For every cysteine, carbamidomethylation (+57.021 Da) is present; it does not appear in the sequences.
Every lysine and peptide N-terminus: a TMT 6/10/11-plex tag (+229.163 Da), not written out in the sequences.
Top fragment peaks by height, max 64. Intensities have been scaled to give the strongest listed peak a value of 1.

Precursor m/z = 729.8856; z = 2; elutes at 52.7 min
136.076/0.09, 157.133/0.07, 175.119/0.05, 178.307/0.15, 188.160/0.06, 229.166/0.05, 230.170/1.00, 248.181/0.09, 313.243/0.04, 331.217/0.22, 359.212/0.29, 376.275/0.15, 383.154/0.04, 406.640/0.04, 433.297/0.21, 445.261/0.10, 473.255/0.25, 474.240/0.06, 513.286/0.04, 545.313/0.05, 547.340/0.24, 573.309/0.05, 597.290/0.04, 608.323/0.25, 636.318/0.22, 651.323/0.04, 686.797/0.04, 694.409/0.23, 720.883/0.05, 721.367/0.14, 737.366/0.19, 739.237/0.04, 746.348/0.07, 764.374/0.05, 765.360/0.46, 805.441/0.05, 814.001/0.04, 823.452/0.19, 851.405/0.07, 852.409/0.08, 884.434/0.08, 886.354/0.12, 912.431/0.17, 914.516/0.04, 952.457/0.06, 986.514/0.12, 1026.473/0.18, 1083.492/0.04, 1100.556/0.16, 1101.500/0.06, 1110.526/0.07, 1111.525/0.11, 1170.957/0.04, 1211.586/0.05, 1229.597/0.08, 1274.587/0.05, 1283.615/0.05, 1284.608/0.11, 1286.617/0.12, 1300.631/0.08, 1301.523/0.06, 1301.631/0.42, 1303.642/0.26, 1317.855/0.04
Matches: {"ENYEFNGK": "99%"}
Precursor error: +0.7 ppm
Explained intensity: 63%
Bonds covered: 7 of 7
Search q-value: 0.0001
Protein match: Long-chain fatty acid transport protein 2 (Slc27a2, O35488)
Organism: Mus musculus
Measured neutral mass: 1457.757 Da
Residues whose order the peaks leave open: none
Matched peaks: 136.076 Imm-Y, 230.170 whole tag, 331.217 a1+, 359.212 b1+, 376.275 y1+, 433.297 y2+, 445.261 a2+, 473.255 b2+, 547.340 y3+, 608.323 a3+, 636.318 b3+, 694.409 y4+, 720.883 parent-H2O++, 721.367 parent-NH3++, 737.366 a4+, 765.360 b4+, 805.441 y5-H2O+, 823.452 y5+, 884.434 a5+, 912.431 b5+, 986.514 y6+, 1026.473 b6+, 1083.492 b7+, 1100.556 y7+

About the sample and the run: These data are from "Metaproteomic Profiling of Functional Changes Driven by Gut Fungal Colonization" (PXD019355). The origin of the sample is Mus musculus. Sample details: material: jejunal tissue. Cleavage enzyme: trypsin. MS2 spectra: HCD, acquired on Orbitrap Fusion Lumos.